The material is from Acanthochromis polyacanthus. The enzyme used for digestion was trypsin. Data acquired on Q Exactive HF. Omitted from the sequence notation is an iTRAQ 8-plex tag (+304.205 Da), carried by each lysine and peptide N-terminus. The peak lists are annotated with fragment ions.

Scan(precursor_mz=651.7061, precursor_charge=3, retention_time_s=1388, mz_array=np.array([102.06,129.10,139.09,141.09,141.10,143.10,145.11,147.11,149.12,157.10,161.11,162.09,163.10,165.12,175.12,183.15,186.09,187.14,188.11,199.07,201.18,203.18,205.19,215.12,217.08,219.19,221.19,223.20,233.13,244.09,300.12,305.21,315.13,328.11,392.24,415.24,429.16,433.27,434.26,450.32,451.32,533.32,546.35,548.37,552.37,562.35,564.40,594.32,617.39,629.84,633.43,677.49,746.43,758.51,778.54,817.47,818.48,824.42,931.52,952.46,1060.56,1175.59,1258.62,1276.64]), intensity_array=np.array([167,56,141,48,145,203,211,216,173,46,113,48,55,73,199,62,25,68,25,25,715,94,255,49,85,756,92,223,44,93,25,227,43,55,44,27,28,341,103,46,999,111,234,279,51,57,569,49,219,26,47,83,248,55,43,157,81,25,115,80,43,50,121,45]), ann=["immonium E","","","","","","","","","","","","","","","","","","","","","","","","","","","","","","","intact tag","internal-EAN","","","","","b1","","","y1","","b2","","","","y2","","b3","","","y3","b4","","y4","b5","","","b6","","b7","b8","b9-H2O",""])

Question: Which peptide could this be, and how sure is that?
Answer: QLAEANEDTILK
Match confidence: 0.99

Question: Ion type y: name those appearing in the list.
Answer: y1, y2, y3 and y4.

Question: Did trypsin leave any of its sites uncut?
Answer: Zero missed sites.

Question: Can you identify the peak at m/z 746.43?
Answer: At m/z 746.43: b4, corresponding to the first 4 residues (QLAE), charge 1+.

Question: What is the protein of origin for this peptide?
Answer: ATP synthase F(0) complex subunit e, mitochondrial (A0A3Q1FFM8), residues 60 to 71.